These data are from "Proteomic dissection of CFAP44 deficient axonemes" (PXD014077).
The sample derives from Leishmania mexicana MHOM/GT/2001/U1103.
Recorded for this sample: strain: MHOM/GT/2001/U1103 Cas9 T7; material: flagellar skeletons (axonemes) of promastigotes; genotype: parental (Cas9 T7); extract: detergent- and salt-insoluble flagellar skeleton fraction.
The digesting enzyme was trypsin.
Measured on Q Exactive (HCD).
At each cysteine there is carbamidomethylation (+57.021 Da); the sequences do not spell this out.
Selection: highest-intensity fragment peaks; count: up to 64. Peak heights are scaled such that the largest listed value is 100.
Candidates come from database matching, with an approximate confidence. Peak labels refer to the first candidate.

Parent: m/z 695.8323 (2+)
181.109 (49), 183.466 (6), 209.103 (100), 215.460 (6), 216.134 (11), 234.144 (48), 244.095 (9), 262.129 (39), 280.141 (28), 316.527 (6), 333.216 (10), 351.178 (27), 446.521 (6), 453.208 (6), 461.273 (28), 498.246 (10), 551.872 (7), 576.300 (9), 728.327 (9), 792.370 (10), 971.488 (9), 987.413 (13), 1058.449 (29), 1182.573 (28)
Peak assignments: {"234.144": "y2", "333.216": "y3", "461.273": "y5", "576.300": "y6", "792.370": "y8", "1182.573": "y12", "209.103": "b2", "280.141": "b3", "351.178": "b4", "498.246": "b5", "728.327": "b7", "987.413": "b10", "1058.449": "b11", "216.134": "y2-H2O", "262.129": "b3-H2O", "181.109": "a2", "244.095": "internal-DGA"}
Shortlist:
1. HAAAFTESDGAVSK	0.99
Elemental formula: C59H91N17O22 | Intensity explained: 91% | Bond coverage: 11 of 13 | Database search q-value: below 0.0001 | Protein's organism: Leishmania mexicana | Order not shown by the fragments: H1-A2, S13-K14